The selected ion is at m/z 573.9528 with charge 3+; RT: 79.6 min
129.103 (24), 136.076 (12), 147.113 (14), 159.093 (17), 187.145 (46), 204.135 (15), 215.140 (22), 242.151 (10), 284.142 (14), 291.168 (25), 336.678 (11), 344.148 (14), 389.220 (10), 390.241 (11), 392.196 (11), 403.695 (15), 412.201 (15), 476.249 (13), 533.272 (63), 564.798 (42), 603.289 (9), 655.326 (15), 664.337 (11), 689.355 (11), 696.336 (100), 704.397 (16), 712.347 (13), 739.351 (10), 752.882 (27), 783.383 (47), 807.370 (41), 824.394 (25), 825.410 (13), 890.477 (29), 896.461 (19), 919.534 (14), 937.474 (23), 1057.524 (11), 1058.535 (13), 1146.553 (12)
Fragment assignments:
147.113,y1+
389.220,y4+
476.249,y5+
533.272,y6+
696.336,y7+
824.394,y8+
937.474,y9+
655.326,b6+
783.383,b7+
392.196,b7++
896.461,b8+
129.103,y1-H2O+
807.370,y8-NH3+
403.695,y8-H2O++
242.151,internal-QI
284.142,internal-PW
412.201,internal-PWQ
136.076,immonium Y
159.093,immonium W
Putative IDs:
1. AN(+0.98)GKPWQIQYGSGNAK - probable
Matched intensity: 56%
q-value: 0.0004
Order not fixed by the main ion series: A1-W6, G13-A15

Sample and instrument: The sample was sourced from Caenorhabditis elegans. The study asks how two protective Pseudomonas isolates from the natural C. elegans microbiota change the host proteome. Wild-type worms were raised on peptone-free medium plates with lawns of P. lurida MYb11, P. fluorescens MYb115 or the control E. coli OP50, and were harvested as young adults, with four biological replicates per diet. Experimental condition: material: whole body; genotype: wild type; treatment: Pseudomonas lurida MYb11; time: 12 h post L4 (young adult); medium: peptone-free medium plates. Peptides were generated by digestion with trypsin. The spectra come from Orbitrap Fusion Lumos, and fragmentation was by HCD.